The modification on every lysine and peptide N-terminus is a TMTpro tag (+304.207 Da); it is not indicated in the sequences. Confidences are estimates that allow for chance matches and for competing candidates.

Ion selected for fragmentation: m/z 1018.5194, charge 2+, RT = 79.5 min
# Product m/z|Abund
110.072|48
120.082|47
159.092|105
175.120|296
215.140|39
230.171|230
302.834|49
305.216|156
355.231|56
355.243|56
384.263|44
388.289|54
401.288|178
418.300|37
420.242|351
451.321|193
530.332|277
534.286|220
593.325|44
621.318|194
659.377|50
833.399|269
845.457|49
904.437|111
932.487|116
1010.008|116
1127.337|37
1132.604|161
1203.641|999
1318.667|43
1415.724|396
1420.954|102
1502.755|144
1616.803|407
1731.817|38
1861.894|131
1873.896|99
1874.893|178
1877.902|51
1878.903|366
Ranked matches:
1. DNSPDALSSWEELLR	0.99
Mods: only the fixed ones
Monoisotopic mass: 2035.0183 Da
Precursor error: +2.9 ppm
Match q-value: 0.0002
Organism: Mus musculus
Measured neutral mass: 2035.024 Da
Ions assigned:
| m/z | ion |
|---|---|
| 159.092 | imm W |
| 175.120 | y1 |
| 305.216 | tag ion |
| 384.263 | y3-NH3 |
| 401.288 | y3 |
| 420.242 | b1 |
| 530.332 | y4 |
| 534.286 | b2 |
| 593.325 | a3 |
| 621.318 | b3 |
| 659.377 | y5 |
| 833.399 | b5 |
| 845.457 | y6 |
| 904.437 | b6 |
| 932.487 | y7 |
| 1010.008 | parent-NH3^2 |
| 1132.604 | y9 |
| 1203.641 | y10 |
| 1318.667 | y11 |
| 1415.724 | y12 |
| 1502.755 | y13 |
| 1616.803 | y14 |
| 1731.817 | b13-NH3 |

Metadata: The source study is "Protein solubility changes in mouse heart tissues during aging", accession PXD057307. Sample organism: Mus musculus. Experimental condition: material: heart tissue; fraction: 31. Enzyme used for proteolysis: trypsin. The instrument was Q Exactive HF, and the fragmentation method was HCD.